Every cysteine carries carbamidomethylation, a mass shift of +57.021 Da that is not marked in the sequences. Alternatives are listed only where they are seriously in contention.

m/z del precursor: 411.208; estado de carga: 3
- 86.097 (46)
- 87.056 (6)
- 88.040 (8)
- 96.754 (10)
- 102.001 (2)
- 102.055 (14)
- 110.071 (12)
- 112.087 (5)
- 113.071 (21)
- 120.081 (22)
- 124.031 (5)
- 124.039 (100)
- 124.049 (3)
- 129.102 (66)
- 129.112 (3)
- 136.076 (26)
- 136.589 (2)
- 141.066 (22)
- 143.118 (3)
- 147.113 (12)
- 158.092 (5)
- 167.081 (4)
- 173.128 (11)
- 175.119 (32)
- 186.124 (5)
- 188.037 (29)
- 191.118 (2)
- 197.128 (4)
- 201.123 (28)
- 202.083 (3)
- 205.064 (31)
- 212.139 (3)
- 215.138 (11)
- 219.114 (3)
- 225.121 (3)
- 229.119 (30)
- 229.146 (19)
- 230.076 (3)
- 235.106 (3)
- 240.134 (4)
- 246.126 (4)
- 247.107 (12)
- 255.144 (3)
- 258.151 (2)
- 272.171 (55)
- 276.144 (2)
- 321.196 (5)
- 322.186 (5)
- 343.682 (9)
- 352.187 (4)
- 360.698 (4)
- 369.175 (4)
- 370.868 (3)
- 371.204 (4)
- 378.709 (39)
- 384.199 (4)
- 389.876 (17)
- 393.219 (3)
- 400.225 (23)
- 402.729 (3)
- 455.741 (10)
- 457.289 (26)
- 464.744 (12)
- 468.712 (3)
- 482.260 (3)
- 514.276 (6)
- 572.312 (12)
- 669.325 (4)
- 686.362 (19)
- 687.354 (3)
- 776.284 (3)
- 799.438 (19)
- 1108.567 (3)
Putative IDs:
1) GM[+15.9949]VELNDGKPR (firm, 99%)
Modified residues: oxidation on M2
Matched intensity: 44%
Backbone bonds with an ion: 8 of 10
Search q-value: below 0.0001
From protein: E1 ubiquitin-activating enzyme (TRIADDRAFT_25768, B3RWM5)
Neutral mass: 1230.602 Da
Order not fixed by the main ion series: G1-M2, G8-K9
Annotated peaks:
86.097: L/I immonium
87.056: N immonium
88.040: D immonium
102.055: E immonium
112.087: R-NH3 immonium
129.112: R immonium
136.589: y2²⁺
141.066: b2-CH4SO
158.092: y1-NH3
175.119: y1
205.064: b2
229.146: y4²⁺
240.134: b3-CH4SO
255.144: y2-NH3
272.171: y2
343.682: y6²⁺
369.175: b4-CH4SO
389.876: p-CH4SO³⁺
400.225: y7²⁺
455.741: y8-H2O²⁺
457.289: y4
464.744: y8²⁺
482.260: b5-CH4SO
514.276: y9²⁺
572.312: y5
669.325: y6-NH3
686.362: y6
799.438: y7

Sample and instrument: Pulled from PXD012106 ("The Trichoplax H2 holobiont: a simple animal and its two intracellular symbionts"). Sample origin: Trichoplax sp. H2. Conditions of this sample: material: whole animals. Cleaved with trypsin. The fragmentation method was HCD, and the measurements were made on Q Exactive.